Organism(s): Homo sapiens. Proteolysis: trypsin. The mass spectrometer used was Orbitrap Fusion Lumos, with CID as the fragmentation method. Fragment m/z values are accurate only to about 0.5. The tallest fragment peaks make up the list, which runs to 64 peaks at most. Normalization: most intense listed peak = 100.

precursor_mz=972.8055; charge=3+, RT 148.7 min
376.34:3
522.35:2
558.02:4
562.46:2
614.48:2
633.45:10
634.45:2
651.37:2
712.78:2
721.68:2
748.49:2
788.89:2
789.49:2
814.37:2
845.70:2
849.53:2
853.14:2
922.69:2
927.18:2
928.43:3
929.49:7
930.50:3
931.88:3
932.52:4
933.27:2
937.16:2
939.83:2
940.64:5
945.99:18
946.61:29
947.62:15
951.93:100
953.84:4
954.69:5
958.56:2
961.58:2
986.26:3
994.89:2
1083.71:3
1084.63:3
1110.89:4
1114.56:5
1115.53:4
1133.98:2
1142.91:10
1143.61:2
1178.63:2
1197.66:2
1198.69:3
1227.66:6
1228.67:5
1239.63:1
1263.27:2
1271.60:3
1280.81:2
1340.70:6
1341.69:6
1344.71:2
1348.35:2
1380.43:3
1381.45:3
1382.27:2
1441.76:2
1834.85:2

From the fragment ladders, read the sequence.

Since the precursor at m/z 972.8055 has charge 3+, its neutral mass is 2915.395 Da.

y ions, from the C-terminus, starting at water plus a proton (19.018):
y1 376.34: +357.32 = K(+229.16)
y2 562.46: +186.12 = W
y3 633.45: +70.99 = A
y4 748.49: +115.04 = D
y5 849.53: +101.04 = T
y6 946.61: +97.08 = P
y7 1083.71: +137.10 = H
y8 1197.66: +113.95 = N
y9 1344.71: +147.05 = possibly F, or M(+15.99)
Mass difference, last y ion to MH+: 1571.69 = a gap that this step does not resolve

b ladder as read from the N-terminus, with a proton (1.007) as the base:
b2 522.35: +521.34 = possibly E + Y, after taking off the terminal +229.16
b3 651.37: +129.02 = E
b4 814.37: +163.00 = Y
b5 929.49: +115.12 = D
b7 1114.56: +185.07 = possibly A + N, or G + Q
b8 1227.66: +113.10 = L/I
b9 1340.70: +113.04 = L/I
b10 1441.76: +101.06 = T

Joining the ladders at b 1441.76 and y 1344.71: 130.94 = M

Together the steps give [gap 521.34]EYD[gap 185.07]LLTM[gap 147.05]NHPTDAWK(tmt), with each open stretch written as its mass. Leu and Ile weigh the same, so both are written L.

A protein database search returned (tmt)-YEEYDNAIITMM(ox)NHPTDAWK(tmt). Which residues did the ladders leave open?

- (tmt)-YE: calculated 521.269, observed 521.34
- NA: calculated 185.080, observed 185.07
- M(ox): calculated 147.035, observed 147.05
The peptide's calculated mass is 2915.388 Da.

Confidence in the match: 85%
Not ruled out: (tmt)-YEEYDNAIITM(ox)MNHPTDAWK(tmt) 15%
Fragment annotation, assuming the first:
946.61  y6
947.62  y6 13C
633.45  y3
1142.91  b17^2+
929.49  b5
1340.70  b9
1341.69  b9 13C
1227.66  b8
1228.67  b8 13C
1114.56  b7
1115.53  b7 13C
1083.71  y7
930.50  b5 13C
376.34  y1
562.46  y2
522.35  b2
748.49  y4
1344.71  y9
651.37  b3
814.37  b4
634.45  y3 13C
849.53  y5
1441.76  b10
1197.66  y8